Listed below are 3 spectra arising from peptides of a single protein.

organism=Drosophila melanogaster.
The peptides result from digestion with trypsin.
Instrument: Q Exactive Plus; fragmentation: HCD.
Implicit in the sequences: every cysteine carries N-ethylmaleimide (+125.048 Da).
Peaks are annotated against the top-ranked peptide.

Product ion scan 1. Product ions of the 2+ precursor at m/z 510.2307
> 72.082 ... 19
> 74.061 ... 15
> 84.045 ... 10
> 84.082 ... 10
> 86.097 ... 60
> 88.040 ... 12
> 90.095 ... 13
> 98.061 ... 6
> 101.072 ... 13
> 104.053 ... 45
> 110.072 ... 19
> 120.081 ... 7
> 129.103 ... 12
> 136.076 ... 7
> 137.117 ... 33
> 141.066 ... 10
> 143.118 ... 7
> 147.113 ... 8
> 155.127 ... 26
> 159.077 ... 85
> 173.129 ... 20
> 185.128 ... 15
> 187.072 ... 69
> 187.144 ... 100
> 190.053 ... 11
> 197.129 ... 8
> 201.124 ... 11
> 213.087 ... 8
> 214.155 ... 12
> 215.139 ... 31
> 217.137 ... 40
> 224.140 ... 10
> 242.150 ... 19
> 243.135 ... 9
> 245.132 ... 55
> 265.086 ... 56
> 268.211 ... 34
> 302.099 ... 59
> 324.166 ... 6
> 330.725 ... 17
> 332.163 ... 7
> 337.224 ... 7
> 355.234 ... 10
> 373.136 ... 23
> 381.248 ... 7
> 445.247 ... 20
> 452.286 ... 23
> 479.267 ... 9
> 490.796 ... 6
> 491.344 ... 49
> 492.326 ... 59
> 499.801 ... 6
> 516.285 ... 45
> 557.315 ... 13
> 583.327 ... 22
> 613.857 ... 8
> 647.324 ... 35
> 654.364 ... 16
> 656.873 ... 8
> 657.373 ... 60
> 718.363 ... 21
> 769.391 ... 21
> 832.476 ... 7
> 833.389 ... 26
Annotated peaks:
185.128 → y1
332.163 → y2
445.247 → y3
516.285 → y4
647.324 → y5
324.166 → y5^2
718.363 → y6
833.389 → y7
187.072 → b2
302.099 → b3
373.136 → b4
381.248 → y3-CH4SO
452.286 → y4-CH4SO
583.327 → y5-CH4SO
654.364 → y6-CH4SO
769.391 → y7-CH4SO
88.040 → a1
159.077 → a2
86.097 → immonium L/I
104.053 → immonium M
Match: DADAMALM(ox)R(+10) (confidence 99%)

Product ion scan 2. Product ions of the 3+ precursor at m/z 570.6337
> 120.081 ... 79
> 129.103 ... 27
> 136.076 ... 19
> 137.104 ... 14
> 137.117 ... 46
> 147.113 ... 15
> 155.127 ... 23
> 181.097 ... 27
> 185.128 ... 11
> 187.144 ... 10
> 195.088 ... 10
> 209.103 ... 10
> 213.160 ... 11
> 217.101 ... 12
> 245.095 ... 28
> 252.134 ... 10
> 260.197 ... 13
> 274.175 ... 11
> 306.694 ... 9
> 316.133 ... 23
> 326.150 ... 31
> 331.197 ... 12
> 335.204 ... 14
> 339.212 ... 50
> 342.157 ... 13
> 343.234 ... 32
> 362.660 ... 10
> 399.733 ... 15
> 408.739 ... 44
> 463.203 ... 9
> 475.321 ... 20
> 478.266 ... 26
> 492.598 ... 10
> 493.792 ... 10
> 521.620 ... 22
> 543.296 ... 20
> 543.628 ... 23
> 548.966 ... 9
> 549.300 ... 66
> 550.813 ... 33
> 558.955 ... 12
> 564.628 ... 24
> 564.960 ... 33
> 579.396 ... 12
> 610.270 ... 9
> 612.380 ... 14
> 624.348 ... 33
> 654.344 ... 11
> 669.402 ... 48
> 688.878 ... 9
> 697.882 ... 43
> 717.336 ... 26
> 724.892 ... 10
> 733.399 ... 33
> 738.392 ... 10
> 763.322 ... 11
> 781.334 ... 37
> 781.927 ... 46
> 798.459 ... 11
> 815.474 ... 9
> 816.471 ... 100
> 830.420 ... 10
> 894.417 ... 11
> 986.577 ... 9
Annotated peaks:
155.127 → y1
339.212 → y3
475.321 → y4
612.380 → y5
306.694 → y5^2
669.402 → y6
335.204 → y6^2
816.471 → y7
408.739 → y7^2
986.577 → y9
493.792 → y9^2
550.813 → y10^2
624.348 → y11^2
697.882 → y12^2
733.399 → y13^2
781.927 → y14^2
521.620 → y14^3
245.095 → b2
316.133 → b3
463.203 → b4
610.270 → b5
781.334 → b7
894.417 → b8
137.117 → y1-H2O
798.459 → y7-H2O
399.733 → y7-H2O^2
688.878 → y12-H2O^2
724.892 → y13-NH3^2
181.097 → b2-CH4SO
252.134 → b3-CH4SO
717.336 → b7-CH4SO
763.322 → b7-H2O
830.420 → b8-CH4SO
217.101 → a2
549.300 → parent-CH4SO^3
564.628 → parent-H2O^3
564.960 → parent-NH3^3
195.088 → int GH
274.175 → int HK(+8)
331.197 → int GHK(+8)
342.157 → int FGH
478.266 → int FGHK(+8)
120.081 → immonium F
Match: M(ox)PAFFNGIFGHK(+8)PSK(+8) (confidence 99%)

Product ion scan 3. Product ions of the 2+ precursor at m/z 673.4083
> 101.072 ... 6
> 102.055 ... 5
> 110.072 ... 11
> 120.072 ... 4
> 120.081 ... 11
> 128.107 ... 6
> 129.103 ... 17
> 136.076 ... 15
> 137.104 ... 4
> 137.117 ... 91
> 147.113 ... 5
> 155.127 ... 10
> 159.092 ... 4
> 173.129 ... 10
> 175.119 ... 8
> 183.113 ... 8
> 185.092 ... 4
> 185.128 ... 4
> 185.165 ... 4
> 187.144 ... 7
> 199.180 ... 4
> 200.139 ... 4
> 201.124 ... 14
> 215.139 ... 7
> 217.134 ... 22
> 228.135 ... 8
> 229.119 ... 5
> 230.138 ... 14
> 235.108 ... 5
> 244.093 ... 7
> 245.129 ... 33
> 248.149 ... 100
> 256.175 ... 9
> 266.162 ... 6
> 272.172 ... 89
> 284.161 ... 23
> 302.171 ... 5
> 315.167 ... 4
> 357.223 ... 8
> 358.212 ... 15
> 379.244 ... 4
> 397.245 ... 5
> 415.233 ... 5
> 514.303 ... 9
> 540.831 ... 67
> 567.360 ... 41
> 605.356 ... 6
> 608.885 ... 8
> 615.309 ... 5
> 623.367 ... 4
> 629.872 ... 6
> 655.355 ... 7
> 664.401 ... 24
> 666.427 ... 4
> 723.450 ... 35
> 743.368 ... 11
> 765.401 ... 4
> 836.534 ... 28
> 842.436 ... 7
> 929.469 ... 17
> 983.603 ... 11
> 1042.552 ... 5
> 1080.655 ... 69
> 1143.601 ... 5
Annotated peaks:
155.127 → y1
256.175 → y2
357.223 → y3
567.360 → y5
666.427 → y6
723.450 → y7
836.534 → y8
983.603 → y9
1080.655 → y10
540.831 → y10^2
608.885 → y11^2
266.162 → b2
623.367 → b5
137.117 → y1-H2O
248.149 → b2-H2O
605.356 → b5-H2O
102.055 → a1
664.401 → parent-H2O^2
187.144 → int IT-CO
215.139 → int IT
217.134 → int PF-CO
245.129 → int PF
358.212 → int PFL
415.233 → int PFLG
514.303 → int PFLGV
120.081 → immonium F
Match: EK(+8)PFLGVPITTK(+8) (confidence 99%)

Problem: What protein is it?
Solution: LD05247p (Dmel\CG8839, Q7K2E1).

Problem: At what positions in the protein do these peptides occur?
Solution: EKPFLGVPITTK (117-128), DADAMALMR (153-161), MPAFFNGIFGHKPSK (230-244).

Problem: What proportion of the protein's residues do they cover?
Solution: 36 of the 529 residues, or 7%.